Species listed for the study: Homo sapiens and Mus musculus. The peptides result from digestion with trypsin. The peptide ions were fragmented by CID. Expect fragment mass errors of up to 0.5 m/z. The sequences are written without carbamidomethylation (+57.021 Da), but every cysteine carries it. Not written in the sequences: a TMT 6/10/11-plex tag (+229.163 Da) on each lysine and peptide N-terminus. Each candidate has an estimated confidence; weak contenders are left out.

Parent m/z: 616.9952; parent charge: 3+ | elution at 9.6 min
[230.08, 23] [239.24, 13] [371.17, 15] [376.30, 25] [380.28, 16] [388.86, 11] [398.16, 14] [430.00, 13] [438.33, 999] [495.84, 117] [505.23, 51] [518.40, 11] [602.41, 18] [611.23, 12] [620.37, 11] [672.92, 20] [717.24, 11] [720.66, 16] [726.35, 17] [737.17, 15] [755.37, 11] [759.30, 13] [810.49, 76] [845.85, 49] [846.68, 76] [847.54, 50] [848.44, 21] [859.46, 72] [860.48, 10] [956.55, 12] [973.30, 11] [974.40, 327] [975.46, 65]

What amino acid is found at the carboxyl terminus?
Lysine, K.

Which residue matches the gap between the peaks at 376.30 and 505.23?
Gap of 128.93 observed, consistent with residue mass 129.04 for glutamate (E).

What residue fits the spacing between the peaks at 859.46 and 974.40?
The peaks are 114.94 apart, matching aspartate (D) with residue mass 115.03.

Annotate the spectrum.
- y1, 376.30
- y2, 505.23
- y5++, 438.33
- y6++, 495.84
- b7, 859.46
- b8, 974.40
- b7 isotope, 860.48
- b8 isotope, 975.46

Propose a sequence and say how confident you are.
PATTGSDDVRDEK (near certain)

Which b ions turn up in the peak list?
b7 and b8.

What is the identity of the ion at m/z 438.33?
mz=438.33; ion=y5++; description=the last 5 residues (VRDEK), charge 2+

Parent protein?
Glucose-6-phosphate 1-dehydrogenase X (G6pdx, Q00612, Mus musculus), residues 276 to 288.

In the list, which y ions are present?
y1, y2, y5 and y6.